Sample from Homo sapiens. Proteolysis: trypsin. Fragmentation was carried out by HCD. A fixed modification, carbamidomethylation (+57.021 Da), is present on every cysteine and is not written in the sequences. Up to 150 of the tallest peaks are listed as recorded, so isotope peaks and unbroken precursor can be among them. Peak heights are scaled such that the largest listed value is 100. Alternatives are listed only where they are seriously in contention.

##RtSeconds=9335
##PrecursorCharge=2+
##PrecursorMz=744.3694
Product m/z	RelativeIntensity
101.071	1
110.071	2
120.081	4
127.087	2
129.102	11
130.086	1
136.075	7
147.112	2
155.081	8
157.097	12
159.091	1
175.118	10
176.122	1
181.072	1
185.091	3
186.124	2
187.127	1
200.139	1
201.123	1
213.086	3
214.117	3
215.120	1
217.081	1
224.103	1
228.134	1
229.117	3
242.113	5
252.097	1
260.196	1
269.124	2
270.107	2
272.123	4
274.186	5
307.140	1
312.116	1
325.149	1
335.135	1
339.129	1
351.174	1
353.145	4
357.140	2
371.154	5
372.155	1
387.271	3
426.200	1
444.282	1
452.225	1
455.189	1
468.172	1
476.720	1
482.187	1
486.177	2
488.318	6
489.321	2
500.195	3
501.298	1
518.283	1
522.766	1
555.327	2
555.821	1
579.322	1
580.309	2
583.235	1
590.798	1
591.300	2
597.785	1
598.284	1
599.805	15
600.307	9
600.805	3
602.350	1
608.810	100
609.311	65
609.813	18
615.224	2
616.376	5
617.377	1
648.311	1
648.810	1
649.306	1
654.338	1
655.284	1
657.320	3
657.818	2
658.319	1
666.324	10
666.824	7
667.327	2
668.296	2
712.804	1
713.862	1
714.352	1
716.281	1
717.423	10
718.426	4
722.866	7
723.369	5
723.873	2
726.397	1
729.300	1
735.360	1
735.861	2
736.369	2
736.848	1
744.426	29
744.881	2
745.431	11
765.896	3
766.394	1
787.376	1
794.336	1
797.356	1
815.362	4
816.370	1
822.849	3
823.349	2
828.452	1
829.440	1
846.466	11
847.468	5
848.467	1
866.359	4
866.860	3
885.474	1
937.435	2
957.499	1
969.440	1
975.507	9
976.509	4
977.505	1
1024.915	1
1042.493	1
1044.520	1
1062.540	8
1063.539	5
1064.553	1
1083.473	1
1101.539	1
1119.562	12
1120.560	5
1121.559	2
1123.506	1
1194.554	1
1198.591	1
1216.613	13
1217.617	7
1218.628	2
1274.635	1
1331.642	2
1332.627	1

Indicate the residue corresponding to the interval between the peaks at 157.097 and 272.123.
The residue mass of aspartate (D) is 115.027, which matches the gap of 115.026.

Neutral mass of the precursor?
Applying (m/z − 1.00728) × 2 yields 1486.724 Da.

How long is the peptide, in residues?
Number of residues: 13.

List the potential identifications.
[+43.0058]-LDPGSEETQTLVR
How sure: 0.99
Other possibilities: none

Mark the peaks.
{"101.071": "imm. Q", "127.087": "internal-PG-CO", "129.102": "a1", "155.081": "internal-PG", "157.097": "b1", "175.118": "y1", "176.122": "y1 isotope", "185.091": "internal-DP-CO", "213.086": "internal-DP", "217.081": "internal-SE", "224.103": "internal-PGS-H2O", "242.113": "internal-PGS", "270.107": "internal-DPG", "272.123": "b2", "274.186": "y2", "357.140": "internal-DPGS", "371.154": "internal-PGSE", "372.155": "internal-PGSE isotope", "387.271": "y3", "426.200": "b4", "488.318": "y4", "489.321": "y4 isotope", "500.195": "internal-PGSEE", "522.766": "y9-H2O 2+", "599.805": "y11-H2O 2+", "600.307": "y11-H2O 2+ isotope", "600.805": "y11-H2O 2+ 2nd isotope", "608.810": "y11 2+", "609.311": "y11 2+ isotope", "609.813": "y11 2+ 2nd isotope", "616.376": "y5", "617.377": "y5 isotope", "657.320": "y12-H2O 2+", "657.818": "y12-H2O 2+ isotope", "658.319": "y12-H2O 2+ 2nd isotope", "666.324": "y12 2+", "666.824": "y12 2+ isotope", "667.327": "y12 2+ 2nd isotope", "717.423": "y6", "718.426": "y6 isotope", "735.360": "parent-H2O 2+", "735.861": "parent-NH3 2+", "736.369": "parent-NH3 2+ isotope", "828.452": "y7-H2O", "829.440": "y7-NH3", "846.466": "y7", "847.468": "y7 isotope", "848.467": "y7 2nd isotope", "957.499": "y8-H2O", "975.507": "y8", "976.509": "y8 isotope", "977.505": "y8 2nd isotope", "1044.520": "y9-H2O", "1062.540": "y9", "1063.539": "y9 isotope", "1119.562": "y10", "1120.560": "y10 isotope", "1121.559": "y10 2nd isotope", "1216.613": "y11", "1217.617": "y11 isotope", "1218.628": "y11 2nd isotope", "1331.642": "y12"}

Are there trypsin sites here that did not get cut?
Count: 0.

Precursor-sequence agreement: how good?
Compared with the calculated m/z (744.3705), the error amounts to -1.4 ppm.

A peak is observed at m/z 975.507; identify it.
mz=975.507; ion=y8; description=the last 8 residues (EETQTLVR), charge 1+